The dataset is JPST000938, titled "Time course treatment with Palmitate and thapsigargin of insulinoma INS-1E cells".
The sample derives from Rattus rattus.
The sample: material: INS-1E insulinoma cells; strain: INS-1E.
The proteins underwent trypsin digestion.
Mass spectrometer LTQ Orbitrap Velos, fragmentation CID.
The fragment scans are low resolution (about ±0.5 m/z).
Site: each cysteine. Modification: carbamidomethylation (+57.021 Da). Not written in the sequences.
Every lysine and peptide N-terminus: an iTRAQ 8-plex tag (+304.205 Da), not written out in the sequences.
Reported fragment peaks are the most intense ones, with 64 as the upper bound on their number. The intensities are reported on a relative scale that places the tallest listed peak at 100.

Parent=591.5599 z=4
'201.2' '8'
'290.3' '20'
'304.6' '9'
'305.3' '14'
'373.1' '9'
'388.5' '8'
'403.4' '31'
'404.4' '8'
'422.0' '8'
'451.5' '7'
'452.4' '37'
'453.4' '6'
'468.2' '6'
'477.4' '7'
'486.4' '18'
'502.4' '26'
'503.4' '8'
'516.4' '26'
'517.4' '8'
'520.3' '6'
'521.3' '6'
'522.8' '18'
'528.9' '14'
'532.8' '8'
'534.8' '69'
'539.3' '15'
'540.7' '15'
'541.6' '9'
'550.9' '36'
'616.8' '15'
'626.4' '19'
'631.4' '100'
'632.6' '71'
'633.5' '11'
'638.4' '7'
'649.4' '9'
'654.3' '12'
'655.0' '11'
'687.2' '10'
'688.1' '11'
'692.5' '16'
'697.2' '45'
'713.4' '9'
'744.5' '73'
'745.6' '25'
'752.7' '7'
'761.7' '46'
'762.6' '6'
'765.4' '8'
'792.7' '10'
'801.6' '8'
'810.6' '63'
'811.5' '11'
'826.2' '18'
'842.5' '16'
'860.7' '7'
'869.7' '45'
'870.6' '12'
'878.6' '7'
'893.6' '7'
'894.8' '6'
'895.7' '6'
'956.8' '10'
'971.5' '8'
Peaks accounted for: 631.4 (y(5)), 744.5 (y(6)), 810.6 (b(9)++), 761.7 (y(10)++), 869.7 (y(12)++), 697.2 (y(9)++), 452.4 (b(1)), 550.9 (b(7)++), 403.4 (y(3)), 516.4 (y(4)), 745.6 (y(6) M+1), 290.3 (y(2)), 626.4 (b(3)), 826.2 (y(11)++), 486.4 (b(6)++), 842.5 (b(5)), 539.3 (b(2)), 688.1 (y(9)-H2O++), 956.8 (y(14)++), 373.1 (y(6)++), 713.4 (b(4)), 801.6 (b(9)-H2O++), 404.4 (y(3) M+1), 517.4 (y(4) M+1), 971.5 (b(6)), 860.7 (y(12)-H2O++), 453.4 (b(1) M+1)
Candidate peptides:
- M(ox)SSSEEESKIDLLDR, 99%
Precursor mass error: -1.8 ppm
Matched intensity: 60%
Protein: Tyrosine--tRNA ligase, cytoplasmic (Yars1, Q4KM49)
Location: 223-237
Measured neutral mass: 2362.210 Da
Order not shown by the fragments: S8-K9, D14-R15